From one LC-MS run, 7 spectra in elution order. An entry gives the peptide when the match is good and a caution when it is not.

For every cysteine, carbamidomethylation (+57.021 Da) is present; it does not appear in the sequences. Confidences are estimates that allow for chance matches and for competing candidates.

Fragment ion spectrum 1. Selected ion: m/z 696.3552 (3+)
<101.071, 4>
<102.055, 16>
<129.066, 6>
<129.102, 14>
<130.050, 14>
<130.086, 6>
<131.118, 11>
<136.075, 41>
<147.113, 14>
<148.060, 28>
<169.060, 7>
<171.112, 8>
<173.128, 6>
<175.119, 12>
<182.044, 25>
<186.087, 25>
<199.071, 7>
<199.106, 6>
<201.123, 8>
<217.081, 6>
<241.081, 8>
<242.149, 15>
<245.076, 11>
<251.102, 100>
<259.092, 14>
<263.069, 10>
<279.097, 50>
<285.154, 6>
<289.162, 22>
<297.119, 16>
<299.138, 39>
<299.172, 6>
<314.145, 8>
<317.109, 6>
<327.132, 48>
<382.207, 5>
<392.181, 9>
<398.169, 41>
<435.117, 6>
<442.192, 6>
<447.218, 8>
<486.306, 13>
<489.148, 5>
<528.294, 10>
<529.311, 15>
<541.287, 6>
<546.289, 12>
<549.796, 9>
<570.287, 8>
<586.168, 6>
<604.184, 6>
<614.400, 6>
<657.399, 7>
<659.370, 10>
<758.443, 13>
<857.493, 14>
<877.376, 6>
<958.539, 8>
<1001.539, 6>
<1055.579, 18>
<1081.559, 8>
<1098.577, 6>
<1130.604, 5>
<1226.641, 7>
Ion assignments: none
Peptide candidates: none found

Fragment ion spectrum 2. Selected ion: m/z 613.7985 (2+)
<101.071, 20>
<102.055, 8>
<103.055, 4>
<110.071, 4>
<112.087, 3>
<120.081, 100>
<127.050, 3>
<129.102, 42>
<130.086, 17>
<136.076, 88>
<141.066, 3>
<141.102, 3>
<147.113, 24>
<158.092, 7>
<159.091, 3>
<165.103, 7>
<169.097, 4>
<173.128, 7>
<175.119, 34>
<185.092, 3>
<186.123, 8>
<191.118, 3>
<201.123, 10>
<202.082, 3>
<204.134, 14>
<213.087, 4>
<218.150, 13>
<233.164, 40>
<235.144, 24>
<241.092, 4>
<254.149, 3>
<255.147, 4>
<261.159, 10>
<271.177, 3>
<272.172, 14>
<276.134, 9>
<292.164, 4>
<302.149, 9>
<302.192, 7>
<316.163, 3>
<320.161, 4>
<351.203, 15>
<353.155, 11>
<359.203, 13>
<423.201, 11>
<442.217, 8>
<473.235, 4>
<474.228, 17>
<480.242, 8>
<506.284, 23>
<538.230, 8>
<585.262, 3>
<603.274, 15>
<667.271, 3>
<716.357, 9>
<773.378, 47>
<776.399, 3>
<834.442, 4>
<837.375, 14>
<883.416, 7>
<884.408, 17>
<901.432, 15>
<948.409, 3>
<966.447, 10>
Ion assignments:
175.119,y1 +R
423.201,y3 +TM(+15.99)
538.230,y4 +D
667.271,y5 +E
837.375,y7 +GL
261.159,b2 +LF
158.092,y1-17
359.203,y3-64
474.228,y4-64
603.274,y5-64
716.357,y6-64
773.378,y7-64
901.432,y8-64
948.409,y8-17
233.164,a2
101.071,immonium Q
102.055,immonium E
112.087,immonium R-17
120.081,immonium F
Peptide candidates:
#1 LFQGLEDTM(+15.99)R selected as M+1, probability 80%

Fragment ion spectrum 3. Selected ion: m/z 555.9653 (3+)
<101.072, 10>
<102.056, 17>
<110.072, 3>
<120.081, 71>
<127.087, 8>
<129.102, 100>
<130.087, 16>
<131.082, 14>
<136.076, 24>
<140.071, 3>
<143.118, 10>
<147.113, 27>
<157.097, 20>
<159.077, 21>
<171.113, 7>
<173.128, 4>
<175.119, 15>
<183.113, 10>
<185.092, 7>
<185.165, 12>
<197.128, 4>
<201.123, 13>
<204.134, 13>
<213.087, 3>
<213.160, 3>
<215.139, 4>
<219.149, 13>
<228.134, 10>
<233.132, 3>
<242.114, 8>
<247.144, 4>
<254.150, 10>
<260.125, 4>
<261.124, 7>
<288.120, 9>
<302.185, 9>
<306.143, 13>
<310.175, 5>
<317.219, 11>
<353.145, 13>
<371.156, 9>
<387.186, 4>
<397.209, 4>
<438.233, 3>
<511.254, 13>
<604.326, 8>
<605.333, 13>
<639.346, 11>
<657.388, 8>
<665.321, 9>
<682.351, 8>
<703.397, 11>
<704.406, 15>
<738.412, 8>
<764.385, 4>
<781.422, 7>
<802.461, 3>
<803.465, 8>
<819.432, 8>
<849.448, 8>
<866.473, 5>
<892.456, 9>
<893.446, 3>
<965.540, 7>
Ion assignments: none
Peptide candidates: no reliable match

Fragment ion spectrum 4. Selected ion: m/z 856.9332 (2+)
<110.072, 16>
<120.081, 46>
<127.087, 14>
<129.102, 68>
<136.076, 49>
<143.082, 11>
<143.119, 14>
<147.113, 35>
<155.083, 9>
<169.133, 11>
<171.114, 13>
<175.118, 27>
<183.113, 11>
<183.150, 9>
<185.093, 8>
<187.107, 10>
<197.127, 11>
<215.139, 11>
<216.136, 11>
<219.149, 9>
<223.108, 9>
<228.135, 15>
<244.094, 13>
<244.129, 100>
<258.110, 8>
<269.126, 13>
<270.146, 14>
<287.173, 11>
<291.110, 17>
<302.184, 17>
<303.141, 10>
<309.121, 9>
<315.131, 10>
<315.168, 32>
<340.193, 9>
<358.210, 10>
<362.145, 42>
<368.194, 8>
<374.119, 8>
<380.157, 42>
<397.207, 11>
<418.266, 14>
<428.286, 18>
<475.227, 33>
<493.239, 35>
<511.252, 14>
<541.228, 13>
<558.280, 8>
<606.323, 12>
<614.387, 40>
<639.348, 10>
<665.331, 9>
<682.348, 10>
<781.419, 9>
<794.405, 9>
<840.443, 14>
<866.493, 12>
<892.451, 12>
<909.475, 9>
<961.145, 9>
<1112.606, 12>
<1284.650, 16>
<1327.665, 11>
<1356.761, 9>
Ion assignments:
147.113,y1 +K
397.207,y3 +SY
511.252,y4 +N
682.348,y5 +K(+43.01)
781.419,y6 +V
909.475,y7 +Q
1327.665,y11
244.129,b3 +SGV
315.168,b4 +A
129.102,y1-18
493.239,y4-18
665.331,y5-17
892.451,y7-17
368.194,b5-18
216.136,a3
287.173,a4
228.135,internal-GVA
244.094,internal-AGD
315.131,internal-AAGD
120.081,immonium F
136.076,immonium Y
Peptide candidates:
#1 SGVAAGDFVQVK(+43.01)NSYK, probability 90%
Calculated monoisotopic mass: 1711.8529 Da; Bond coverage: 9 of 15; Protein: Histone linker H1 (H1, B7FX66)

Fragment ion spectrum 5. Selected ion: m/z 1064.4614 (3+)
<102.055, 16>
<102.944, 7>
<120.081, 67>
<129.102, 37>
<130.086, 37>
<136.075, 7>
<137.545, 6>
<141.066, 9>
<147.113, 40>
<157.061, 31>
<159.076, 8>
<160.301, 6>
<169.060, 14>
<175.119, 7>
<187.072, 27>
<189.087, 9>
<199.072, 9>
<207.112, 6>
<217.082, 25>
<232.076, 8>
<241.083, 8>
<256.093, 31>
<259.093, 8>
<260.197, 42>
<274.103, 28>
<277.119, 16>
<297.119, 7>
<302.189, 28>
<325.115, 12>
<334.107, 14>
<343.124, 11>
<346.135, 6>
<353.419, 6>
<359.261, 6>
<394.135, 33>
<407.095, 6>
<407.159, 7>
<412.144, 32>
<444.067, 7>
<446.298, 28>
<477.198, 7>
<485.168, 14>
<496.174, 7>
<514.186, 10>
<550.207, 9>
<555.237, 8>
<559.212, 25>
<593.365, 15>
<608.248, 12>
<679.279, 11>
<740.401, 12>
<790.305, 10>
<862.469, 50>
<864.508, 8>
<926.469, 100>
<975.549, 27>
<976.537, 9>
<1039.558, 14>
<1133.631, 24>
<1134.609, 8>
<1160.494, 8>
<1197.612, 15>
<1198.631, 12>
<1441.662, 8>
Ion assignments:
147.113,y1 +K
260.197,y2 +I
359.261,y3 +V
446.298,y4 +S
593.365,y5 +F
740.401,y6 +M(+15.99)
926.469,y8 +GE
1039.558,y9 +L
1197.612,y11 +GT
1441.662,y13 +ED
187.072,b2 +EG
274.103,b3 +S
129.102,y1-18
130.086,y1-17
862.469,y8-64
975.549,y9-64
169.060,b2-18
256.093,b3-18
343.124,b4-18
102.055,a1
159.076,a2
189.087,internal-SE-28
199.072,internal-SE-18
217.082,internal-SE
241.083,internal-EE-18
259.093,internal-EE
277.119,internal-FE
334.107,internal-GEM(+15.99)
477.198,internal-FEEA
120.081,immonium F
Peptide candidates:
#1 EGSSSFEEAKDCGFSEEDGTLGEM(+15.99)FSVIK selected as M+3, probability 90%
Calculated monoisotopic mass: 3187.3486 Da; Bond coverage: 12 of 28

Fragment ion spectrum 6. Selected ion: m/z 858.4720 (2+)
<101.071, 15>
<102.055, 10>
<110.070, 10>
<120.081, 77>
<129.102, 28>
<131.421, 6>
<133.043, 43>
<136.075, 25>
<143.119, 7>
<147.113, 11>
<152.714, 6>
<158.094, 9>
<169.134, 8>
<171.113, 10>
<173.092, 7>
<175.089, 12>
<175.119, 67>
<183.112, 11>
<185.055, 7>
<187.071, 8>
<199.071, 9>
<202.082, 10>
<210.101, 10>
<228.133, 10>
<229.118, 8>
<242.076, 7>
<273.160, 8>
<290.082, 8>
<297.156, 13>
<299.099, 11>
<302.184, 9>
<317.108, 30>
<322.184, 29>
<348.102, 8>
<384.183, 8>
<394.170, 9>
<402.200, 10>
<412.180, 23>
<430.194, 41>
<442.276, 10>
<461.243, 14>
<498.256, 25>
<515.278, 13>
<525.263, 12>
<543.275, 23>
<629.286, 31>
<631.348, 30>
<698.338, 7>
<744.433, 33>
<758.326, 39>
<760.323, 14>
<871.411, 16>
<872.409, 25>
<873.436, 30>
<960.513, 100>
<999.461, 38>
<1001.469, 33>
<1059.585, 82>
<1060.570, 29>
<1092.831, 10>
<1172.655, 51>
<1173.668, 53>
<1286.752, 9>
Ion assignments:
175.119,y1 +R
461.243,y4 +GTQ
631.348,y6 +GL
744.433,y7 +L
960.513,y9 +SE
1059.585,y10 +V
1172.655,y11 +L
171.113,b2 +LG
228.133,b3 +G
430.194,b5 +SD
543.275,b6 +I
158.094,y1-17
297.156,b4-18
412.180,b5-18
525.263,b6-18
143.119,a2
402.200,a5
515.278,a6
202.082,internal-GGS
317.108,internal-GGSD
101.071,immonium Q
102.055,immonium E
1173.668,y11+i
Peptide candidates:
#1 LGGSDILVSELGLGTQR selected as M+1, probability 99%
Calculated monoisotopic mass: 1713.9261 Da; Bond coverage: 10 of 16; Protein: Uncharacterized protein (PTTT1_LOCUS25568, A0A8J9TN81)

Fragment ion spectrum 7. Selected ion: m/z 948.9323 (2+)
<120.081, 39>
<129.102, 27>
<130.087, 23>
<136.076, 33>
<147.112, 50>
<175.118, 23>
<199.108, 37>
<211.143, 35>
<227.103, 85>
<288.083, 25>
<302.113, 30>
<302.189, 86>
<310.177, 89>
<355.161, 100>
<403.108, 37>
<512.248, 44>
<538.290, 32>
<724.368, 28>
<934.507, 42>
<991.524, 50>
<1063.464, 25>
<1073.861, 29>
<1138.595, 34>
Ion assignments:
147.112,y1 +K
310.177,y2 +Y
538.290,y4 +DI
724.368,y5 +W
934.507,y7 +PI
991.524,y8 +G
1138.595,y9 +F
288.083,b3 +DGD
403.108,b4 +D
129.102,y1-18
130.087,y1-17
199.108,internal-PE-28
211.143,internal-PI
227.103,internal-PE
302.113,internal-WD
355.161,internal-PEQ
512.248,internal-PIWD
120.081,immonium F
136.076,immonium Y
Peptide candidates:
#1 DGDDPEQFGPIWDIYK selected as M+2, probability 99%
Calculated monoisotopic mass: 1893.8421 Da; Bond coverage: 9 of 15; Protein: Uncharacterized protein (PHATR_46709, B5Y3J3)

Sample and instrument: The sample derives from Phaeodactylum tricornutum. 20 µg protein stacked in NuPAGE gel, in-gel trypsin digestion, tip-based strong cation exchange into 4 fractions, C18 desalting; nanoLC (Reprosil C18, 140 min gradient) on Q Exactive HF, data-dependent MS/MS. Conditions of this sample: strain: Pt1 CCMP2561; material: cells; time: 7 days. Proteolysis was carried out with trypsin. Fragmentation was carried out by HCD, with Q Exactive HF as the instrument.